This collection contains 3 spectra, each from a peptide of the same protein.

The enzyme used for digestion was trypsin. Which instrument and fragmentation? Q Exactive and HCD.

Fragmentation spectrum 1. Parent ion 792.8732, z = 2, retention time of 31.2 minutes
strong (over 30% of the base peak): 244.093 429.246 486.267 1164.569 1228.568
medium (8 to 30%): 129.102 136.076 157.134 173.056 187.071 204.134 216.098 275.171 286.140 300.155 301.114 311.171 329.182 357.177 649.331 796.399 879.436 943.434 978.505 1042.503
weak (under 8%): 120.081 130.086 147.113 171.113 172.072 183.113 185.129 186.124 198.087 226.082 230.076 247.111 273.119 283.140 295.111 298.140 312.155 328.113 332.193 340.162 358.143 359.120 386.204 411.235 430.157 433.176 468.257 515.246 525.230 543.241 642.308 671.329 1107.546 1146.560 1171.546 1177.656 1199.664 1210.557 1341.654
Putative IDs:
#1 GDAIGEVM(+15.99)FYGPGAGK (near certain, 99%)
Annotation:
- F immonium, 120.081
- y(1)-H2O, 129.102
- y(1)-NH3, 130.086
- Y immonium, 136.076
- y(1), 147.113
- AI-CO internal, 157.134
- IG internal, 171.113
- b(2), 173.056
- AI internal, 185.129
- y(2)-H2O, 186.124
- DA internal, 187.071
- y(2), 204.134
- a(3), 216.098
- b(3)-H2O, 226.082
- b(3), 244.093
- VM(+15.99) internal, 247.111
- y(3), 275.171
- GPGA internal, 283.140
- GEV internal, 286.140
- M(+15.99)F internal, 295.111
- DAI internal, 300.155
- a(4), 329.182
- y(4), 332.193
- b(4), 357.177
- y(5), 429.246
- GEVM(+15.99) internal, 433.176
- y(6), 486.267
- a(6), 515.246
- b(6)-H2O, 525.230
- b(6), 543.241
- b(7), 642.308
- y(7), 649.331
- y(13) 2+, 671.329
- y(8), 796.399
- y(9)-CH4SO, 879.436
- y(9), 943.434
- y(10)-CH4SO, 978.505
- y(10), 1042.503
- y(11)-CH4SO, 1107.546
- y(12)-CH4SO, 1164.569
- y(11), 1171.546
- y(12)-H2O, 1210.557
- y(12), 1228.568
- y(13), 1341.654

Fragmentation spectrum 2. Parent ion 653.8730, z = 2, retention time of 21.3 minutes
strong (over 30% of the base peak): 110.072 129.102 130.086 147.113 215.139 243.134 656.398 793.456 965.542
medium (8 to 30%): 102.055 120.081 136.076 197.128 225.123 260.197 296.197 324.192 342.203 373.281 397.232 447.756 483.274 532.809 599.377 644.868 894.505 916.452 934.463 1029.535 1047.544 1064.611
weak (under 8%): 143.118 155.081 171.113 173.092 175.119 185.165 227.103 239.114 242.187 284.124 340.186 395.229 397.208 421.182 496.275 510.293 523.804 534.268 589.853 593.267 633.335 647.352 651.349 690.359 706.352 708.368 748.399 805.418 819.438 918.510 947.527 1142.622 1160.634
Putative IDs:
#1 ELVATHGPELLK (near certain, 99%)
Annotation:
- a(1), 102.055
- H immonium, 110.072
- y(1)-H2O, 129.102
- y(1)-NH3, 130.086
- VA-CO internal, 143.118
- y(1), 147.113
- GP internal, 155.081
- VA internal, 171.113
- AT internal, 173.092
- a(2), 215.139
- b(2)-H2O, 225.123
- PE internal, 227.103
- TH internal, 239.114
- y(2)-H2O, 242.187
- b(2), 243.134
- y(2), 260.197
- GPE internal, 284.124
- b(3)-H2O, 324.192
- PEL internal, 340.186
- b(3), 342.203
- y(3), 373.281
- b(4)-H2O, 395.229
- GPEL internal, 397.208
- y(7) 2+, 397.232
- HGPE internal, 421.182
- y(8) 2+, 447.756
- y(9) 2+, 483.274
- b(5)-H2O, 496.275
- y(10)-H2O 2+, 523.804
- y(10) 2+, 532.809
- y(5), 599.377
- b(6)-H2O, 633.335
- precursor-H2O 2+, 644.868
- b(6), 651.349
- y(6), 656.398
- b(7)-H2O, 690.359
- b(7), 708.368
- y(7), 793.456
- b(8), 805.418
- y(8), 894.505
- b(9)-H2O, 916.452
- b(9), 934.463
- y(9)-H2O, 947.527
- y(9), 965.542
- b(10)-H2O, 1029.535
- b(10), 1047.544
- y(10), 1064.611
- b(11)-H2O, 1142.622
- b(11), 1160.634

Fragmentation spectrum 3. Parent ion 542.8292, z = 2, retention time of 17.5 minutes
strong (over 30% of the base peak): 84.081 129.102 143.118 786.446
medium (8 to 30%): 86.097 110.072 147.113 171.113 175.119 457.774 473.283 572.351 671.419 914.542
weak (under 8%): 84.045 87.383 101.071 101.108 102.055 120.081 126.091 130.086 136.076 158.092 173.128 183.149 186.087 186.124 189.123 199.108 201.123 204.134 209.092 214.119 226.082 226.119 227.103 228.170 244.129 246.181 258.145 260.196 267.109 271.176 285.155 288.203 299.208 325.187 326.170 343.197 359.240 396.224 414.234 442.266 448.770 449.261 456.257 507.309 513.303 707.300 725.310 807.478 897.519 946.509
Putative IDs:
#1 AVKDVVNAIR (near certain, 99%)
Annotation:
- K-NH3 immonium, 84.081
- L/I immonium, 86.097
- K immonium, 101.108
- a(2), 143.118
- y(1)-NH3, 158.092
- b(2), 171.113
- y(1), 175.119
- NA internal, 186.087
- VN-CO internal, 186.124
- VN internal, 214.119
- VK internal, 228.170
- KD internal, 244.129
- y(2)-NH3, 271.176
- VNA internal, 285.155
- y(2), 288.203
- b(3), 299.208
- VKD internal, 343.197
- y(3), 359.240
- b(4)-H2O, 396.224
- b(4), 414.234
- VKDV internal, 442.266
- y(8)-H2O 2+, 448.770
- y(8)-NH3 2+, 449.261
- y(4)-NH3, 456.257
- y(8) 2+, 457.774
- y(4), 473.283
- y(9) 2+, 507.309
- b(5), 513.303
- y(5), 572.351
- y(6), 671.419
- y(7), 786.446
- y(8)-NH3, 897.519
- y(8), 914.542

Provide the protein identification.
Homoserine dehydrogenase (Cthe_1376, A3DF79, Acetivibrio thermocellus).

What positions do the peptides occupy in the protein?
ELVATHGPELLK (101-112), GDAIGEVMFYGPGAGK (283-298), AVKDVVNAIR (403-412).

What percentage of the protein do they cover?
Coverage = 38/415 residues = 9%.